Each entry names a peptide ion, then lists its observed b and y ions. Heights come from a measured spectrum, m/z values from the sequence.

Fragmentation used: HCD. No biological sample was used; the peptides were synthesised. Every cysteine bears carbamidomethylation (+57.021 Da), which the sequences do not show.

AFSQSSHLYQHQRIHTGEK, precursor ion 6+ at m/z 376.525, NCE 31
147.113	100	y1
217.616	4	y4++
219.113	45	b2
333.177	60	y3
369.200	9	y9+++
434.225	57	y4
466.241	15	y11+++
484.767	29	y8++
503.936	6	y12+++
549.622	22	y13+++
553.297	73	y9++
571.283	24	y5
617.326	27	y10++
698.858	36	y11++
755.400	30	y12++
1105.586	6	y9

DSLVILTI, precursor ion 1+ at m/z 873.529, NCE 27
203.066	2	b2
233.150	12	y2
316.150	47	b3
346.234	3	y3
415.219	100	b4
459.318	4	y4
528.303	54	b5
641.387	13	b6
742.435	6	b7

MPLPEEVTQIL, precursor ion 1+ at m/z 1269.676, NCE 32
342.185	91	b3
568.280	48	b5
697.323	92	b6
796.391	58	b7
897.439	63	b8
928.499	41	y8
1025.497	100	b9
1138.581	47	b10

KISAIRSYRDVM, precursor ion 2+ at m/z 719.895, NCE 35
150.058	12	y1
242.186	10	b2
249.127	6	y2
329.218	3	b3
400.255	3	b4
520.271	7	y8++
538.322	16	b9++
595.836	100	b10++
599.306	9	y10++
645.370	9	b11++
655.848	8	y11++
669.441	6	b6
683.318	5	y5
770.350	15	y6

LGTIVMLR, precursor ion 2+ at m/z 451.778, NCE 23
171.113	15	b2
175.119	4	y1
259.660	1	y4++
272.160	19	b3
288.203	6	y2
316.202	5	y5++
366.725	14	y6++
385.245	6	b4
395.236	1	y7++
419.243	31	y3
484.313	3	b5
518.312	100	y4
615.353	1	b6
631.396	30	y5
728.438	1	b7
732.444	19	y6
789.465	32	y7

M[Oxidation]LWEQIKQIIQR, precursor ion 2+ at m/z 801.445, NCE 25
175.119	45	y1
261.127	23	b2
303.178	37	y2
416.262	55	y3
447.206	43	b3
529.346	27	y4
576.249	33	b4
578.346	25	y9++
657.404	88	y5
671.385	100	y10++
704.307	34	b5
785.499	89	y6
817.391	43	b6
898.583	34	y7
1026.642	42	y8
1155.684	63	y9
1186.629	18	b9
1341.764	20	y10

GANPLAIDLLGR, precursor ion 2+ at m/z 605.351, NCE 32
129.066	13	b2
175.119	4	y1
232.140	12	y2
243.109	18	b3
340.162	10	b4
345.224	6	y3
435.774	1	y8++
453.246	4	b5
458.309	21	y4
484.300	62	y9++
524.283	20	b6
541.322	4	y10++
573.336	40	y5
637.367	1	b7
686.420	58	y6
757.457	100	y7
870.541	31	y8
967.594	74	y9
1081.636	2	y10

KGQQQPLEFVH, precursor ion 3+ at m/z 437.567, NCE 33
156.077	100	y1
186.124	5	b2
221.624	5	b4++
255.145	12	y2
285.653	3	b5++
314.182	7	b3
334.180	1	b6++
371.200	4	y6++
402.214	6	y3
442.241	8	b4
531.256	11	y4
570.299	10	b5
644.340	4	y5
741.393	5	y6